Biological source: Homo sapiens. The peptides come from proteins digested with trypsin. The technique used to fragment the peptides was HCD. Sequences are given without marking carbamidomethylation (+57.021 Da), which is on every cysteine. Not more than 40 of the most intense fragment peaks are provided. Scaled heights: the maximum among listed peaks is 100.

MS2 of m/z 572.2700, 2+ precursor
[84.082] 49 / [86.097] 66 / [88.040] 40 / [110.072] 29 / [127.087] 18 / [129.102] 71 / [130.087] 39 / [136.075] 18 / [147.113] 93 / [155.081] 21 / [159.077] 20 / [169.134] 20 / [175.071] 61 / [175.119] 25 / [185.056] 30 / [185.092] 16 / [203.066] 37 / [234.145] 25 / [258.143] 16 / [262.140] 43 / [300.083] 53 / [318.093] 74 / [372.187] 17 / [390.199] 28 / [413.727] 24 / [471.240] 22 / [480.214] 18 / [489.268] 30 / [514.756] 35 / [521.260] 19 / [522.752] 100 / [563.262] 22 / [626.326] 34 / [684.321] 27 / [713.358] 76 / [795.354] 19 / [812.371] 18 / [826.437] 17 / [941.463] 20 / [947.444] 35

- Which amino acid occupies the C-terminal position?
  Residue: lysine (K).

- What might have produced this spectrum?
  {"DSDLSHVQN[+0.9840]K": "almost certain"}

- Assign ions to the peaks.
  147.113 y(1) | 713.358 y(6) | 318.093 b(3) | 129.102 y(1)-18 | 86.097 imm(L/I) | 175.071 a(2) | 300.083 b(3)-18 | 84.082 imm(K-17) | 262.140 y(2) | 88.040 a(1) | 130.087 y(1)-17 | 203.066 b(2) | 514.756 y(9)^2+ | 626.326 y(5) | 185.056 b(2)-18 | 489.268 y(4) | 110.072 imm(H) | 390.199 y(3) | 413.727 y(7)^2+ | 471.240 y(8)^2+ | 563.262 p-18^2+ | 941.463 y(8) | 372.187 y(3)-18 | 826.437 y(7)

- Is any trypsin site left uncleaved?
  No missed sites.

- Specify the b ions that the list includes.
  b2 and b3.